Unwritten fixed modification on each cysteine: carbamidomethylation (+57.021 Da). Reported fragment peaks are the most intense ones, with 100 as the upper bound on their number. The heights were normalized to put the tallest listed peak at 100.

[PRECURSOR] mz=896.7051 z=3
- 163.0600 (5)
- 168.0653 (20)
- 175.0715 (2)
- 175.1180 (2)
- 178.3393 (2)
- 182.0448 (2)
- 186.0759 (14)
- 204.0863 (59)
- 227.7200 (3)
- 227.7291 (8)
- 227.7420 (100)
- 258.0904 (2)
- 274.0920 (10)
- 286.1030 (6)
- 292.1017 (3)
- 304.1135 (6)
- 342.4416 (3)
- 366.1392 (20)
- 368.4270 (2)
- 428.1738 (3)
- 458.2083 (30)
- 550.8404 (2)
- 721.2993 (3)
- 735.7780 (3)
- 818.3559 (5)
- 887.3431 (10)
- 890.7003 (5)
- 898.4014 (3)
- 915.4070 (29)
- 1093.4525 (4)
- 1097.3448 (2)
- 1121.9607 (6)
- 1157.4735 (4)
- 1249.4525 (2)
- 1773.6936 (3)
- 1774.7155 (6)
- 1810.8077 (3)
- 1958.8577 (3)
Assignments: 175.1180 y1 | 721.2993 y6 | 818.3559 y7 | 915.4070 y8 | 458.2083 y8^2 | 1093.4525 y20^2 | 1121.9607 y21^2 | 1157.4735 y22^2 | 304.1135 b3 | 1773.6936 b18 | 887.3431 b18^2 | 286.1030 b3-H2O | 428.1738 b5-H2O | 175.0715 a2 | 890.7003 precursor-H2O^3
Ranked matches: {"SDTAAGGECAGHDSLSQEPPGCSNQR": "90%"}
PTMs: only the fixed ones
Monoisotopic mass: 2687.0936 Da
Mass error: -0.1 ppm
Matched intensity: 30%
Bonds covered: 8 of 25
Residues whose order the peaks leave open: S1-T3, G7-E18, G21-Q25

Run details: Proteins were digested with trypsin. Dissociation method: HCD.